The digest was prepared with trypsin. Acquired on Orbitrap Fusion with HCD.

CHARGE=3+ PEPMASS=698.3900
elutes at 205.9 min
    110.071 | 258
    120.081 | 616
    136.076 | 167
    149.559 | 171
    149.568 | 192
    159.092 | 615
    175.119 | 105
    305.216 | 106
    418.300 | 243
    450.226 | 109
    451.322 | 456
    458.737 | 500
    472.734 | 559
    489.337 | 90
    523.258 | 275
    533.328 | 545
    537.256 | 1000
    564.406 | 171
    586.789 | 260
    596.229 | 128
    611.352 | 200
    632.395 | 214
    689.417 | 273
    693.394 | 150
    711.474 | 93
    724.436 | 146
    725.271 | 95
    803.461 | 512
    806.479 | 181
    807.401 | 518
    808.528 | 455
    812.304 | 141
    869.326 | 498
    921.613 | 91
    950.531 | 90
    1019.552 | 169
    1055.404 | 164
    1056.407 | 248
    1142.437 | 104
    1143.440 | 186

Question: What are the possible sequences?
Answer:
1. (+304.21)-LC(+57.02)NDHEVLPFIK(+304.21): 90%

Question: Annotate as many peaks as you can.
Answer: 110.071 Imm-H | 120.081 Imm-F | 305.216 tag ion | 418.300 b1 | 451.322 y1 | 472.734 b5++ | 537.256 b6++ | 564.406 y2 | 586.789 b7++ | 711.474 y3 | 807.401 b4 | 808.528 y4 | 921.613 y5
Apparently also in the isolation window: (+304.21)-LDVGNFSWGSEC(+57.02)C(+57.02)TR, charge 3, m/z 697.99; its peaks: 175.119 y1 | 533.328 b2 | 596.229 y4 | 632.395 b3 | 689.417 b4 | 725.271 y5 | 803.461 b5 | 812.304 y6 | 869.326 y7 | 950.531 b6 | 1055.404 y8 | 1142.437 y9